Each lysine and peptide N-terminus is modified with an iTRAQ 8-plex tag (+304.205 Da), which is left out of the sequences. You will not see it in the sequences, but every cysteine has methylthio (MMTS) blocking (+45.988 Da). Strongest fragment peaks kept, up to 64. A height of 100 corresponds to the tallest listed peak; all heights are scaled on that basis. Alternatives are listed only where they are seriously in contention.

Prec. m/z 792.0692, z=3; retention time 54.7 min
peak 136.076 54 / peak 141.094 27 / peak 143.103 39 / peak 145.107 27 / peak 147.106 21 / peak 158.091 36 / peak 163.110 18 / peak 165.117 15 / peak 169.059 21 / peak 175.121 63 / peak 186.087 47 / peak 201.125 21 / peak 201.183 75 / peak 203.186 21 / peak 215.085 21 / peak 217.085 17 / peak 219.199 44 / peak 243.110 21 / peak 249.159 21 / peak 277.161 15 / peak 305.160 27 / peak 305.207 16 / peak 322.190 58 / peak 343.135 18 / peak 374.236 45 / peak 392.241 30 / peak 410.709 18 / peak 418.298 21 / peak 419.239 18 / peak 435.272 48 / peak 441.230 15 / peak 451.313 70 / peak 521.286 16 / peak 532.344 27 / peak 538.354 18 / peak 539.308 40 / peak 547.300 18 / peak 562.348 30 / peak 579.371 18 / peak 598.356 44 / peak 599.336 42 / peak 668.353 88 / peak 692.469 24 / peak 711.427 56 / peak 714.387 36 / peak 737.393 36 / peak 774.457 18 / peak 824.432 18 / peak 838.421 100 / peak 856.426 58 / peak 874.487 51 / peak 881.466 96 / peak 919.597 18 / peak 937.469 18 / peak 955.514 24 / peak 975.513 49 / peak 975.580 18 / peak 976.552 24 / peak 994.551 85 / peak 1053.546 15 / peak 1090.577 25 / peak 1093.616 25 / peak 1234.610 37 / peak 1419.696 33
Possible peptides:
1. SFESTVGQGSDTYIYIFR | high, 99%
Precursor mass error: +2.6 ppm; Matched intensity: 41%; Bonds covered: 13 of 17; From protein: Cation-dependent mannose-6-phosphate receptor (M6PR, P20645); Species: Homo sapiens; Neutral mass: 2373.186 Da
Marked peaks: immonium Y at 136.08; y1-NH3 at 158.09; y1 at 175.12; int GQG at 243.11; y2-NH3 at 305.16; y2 at 322.19; b1 at 392.24; y3 at 435.27; b2 at 539.31; b3 at 668.35; y5 at 711.43; b5-H2O at 838.42; b5 at 856.43; y6 at 874.49; b6 at 955.51; y7 at 975.51; y8 at 1090.58; y10 at 1234.61; y12 at 1419.70

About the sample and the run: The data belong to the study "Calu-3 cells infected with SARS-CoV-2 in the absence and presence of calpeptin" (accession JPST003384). Species: Homo sapiens. Recorded for this sample: strain: Calu-3; material: cells. Digested with trypsin. Mass spectrometer used: TripleTOF 5600.